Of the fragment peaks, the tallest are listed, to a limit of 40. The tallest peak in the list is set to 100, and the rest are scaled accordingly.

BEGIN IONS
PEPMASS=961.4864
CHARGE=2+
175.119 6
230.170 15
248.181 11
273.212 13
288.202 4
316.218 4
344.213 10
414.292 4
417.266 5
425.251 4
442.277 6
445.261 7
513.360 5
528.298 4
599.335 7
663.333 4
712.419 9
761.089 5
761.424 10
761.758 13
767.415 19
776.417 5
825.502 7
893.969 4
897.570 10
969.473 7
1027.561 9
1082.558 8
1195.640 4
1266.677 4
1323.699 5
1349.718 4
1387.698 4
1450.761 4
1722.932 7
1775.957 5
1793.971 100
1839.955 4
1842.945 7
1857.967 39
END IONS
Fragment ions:
ion	m/z
y1	175.119
y4	442.277
b1	344.213
b2	445.261
b4	663.333
b5	776.417
y4-NH3	425.251
y7-CH4SO	767.415
y9-CH4SO	969.473
y10-CH4SO	1082.558
y11-CH4SO	1195.640
y12-CH4SO	1266.677
b3-CH4SO	528.298
b4-CH4SO	599.335
b5-CH4SO	712.419
b6-CH4SO	825.502
b8-CH4SO	1027.561
a1	316.218
a2	417.266
intact tag	230.170
Sequence: (+229.16)-NTM(+15.99)AIISDM(+15.99)NQPLGR [fairly high]
Chemical formula: C76[13C]4H137N22[15N]O27S2
Monoisotopic mass: 1920.9600 Da
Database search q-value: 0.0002
Observed mass: 1920.958 Da
Order not fixed by the main ion series: M3-A4, I6-Q11, P12-G14

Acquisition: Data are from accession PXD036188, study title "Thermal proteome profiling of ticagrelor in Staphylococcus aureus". Organism: Staphylococcus aureus. Sample conditions: tmt mix: ticagrelor doses and temperatures (2D thermal proteome profiling). The digesting enzyme was trypsin. Note that the instrument was Q Exactive.